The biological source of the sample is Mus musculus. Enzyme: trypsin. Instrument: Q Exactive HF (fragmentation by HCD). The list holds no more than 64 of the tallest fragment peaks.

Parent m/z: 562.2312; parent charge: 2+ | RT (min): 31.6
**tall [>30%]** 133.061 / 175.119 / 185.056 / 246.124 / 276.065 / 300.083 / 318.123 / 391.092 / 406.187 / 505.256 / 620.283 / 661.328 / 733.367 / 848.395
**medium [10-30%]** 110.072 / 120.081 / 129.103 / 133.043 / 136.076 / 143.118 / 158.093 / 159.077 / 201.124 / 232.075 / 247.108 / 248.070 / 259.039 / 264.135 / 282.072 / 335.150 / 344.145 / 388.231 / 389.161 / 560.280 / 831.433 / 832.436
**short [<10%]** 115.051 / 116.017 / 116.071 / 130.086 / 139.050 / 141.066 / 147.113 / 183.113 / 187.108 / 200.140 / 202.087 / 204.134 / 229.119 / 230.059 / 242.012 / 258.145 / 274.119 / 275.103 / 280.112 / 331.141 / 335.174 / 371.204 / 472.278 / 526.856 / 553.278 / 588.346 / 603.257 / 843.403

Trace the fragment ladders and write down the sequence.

The 2+ precursor ion, m/z 562.2312, has neutral mass 1122.448 Da.

y ladder, starting at 19.018 for water plus a proton, read from the C-terminus:
y1 175.119: +156.101 = R
y2 335.150: +160.031 = C(+57.02)
y3 406.187: +71.037 = A
y4 505.256: +99.069 = V
y5 620.283: +115.027 = D
y6 733.367: +113.084 = L/I
y7 848.395: +115.028 = D
Taking the last y ion from MH+ leaves 275.06 = possibly C(+57.02) + D

b series (read from the N-terminus; start 1.007, a proton):
b2 276.065: +275.058 = possibly C(+57.02) + D
b3 391.092: +115.027 = D

Sequence with mass gaps: [275.058]DLDVAC(+57.02)R. Any L could be I.

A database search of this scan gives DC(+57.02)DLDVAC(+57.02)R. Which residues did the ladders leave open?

- DC(+57.02): calculated 275.058, observed 275.058
Total: 1122.443 Da calculated, 1122.448 Da from the precursor.

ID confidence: almost certain
Matched peaks: imm(C(cam)) (133.043), y1-17 (158.093), y1 (175.119), DL-28 internal (201.124), DL internal (229.119), AC(+57.02) internal (232.075), a2 (248.070), b2 (276.065), y2-17 (318.123), y2 (335.150), DLD internal (344.145), y3-17 (389.161), b3 (391.092), y3 (406.187), y4 (505.256), y5-17 (603.257), y5 (620.283), y6 (733.367), y7 (848.395)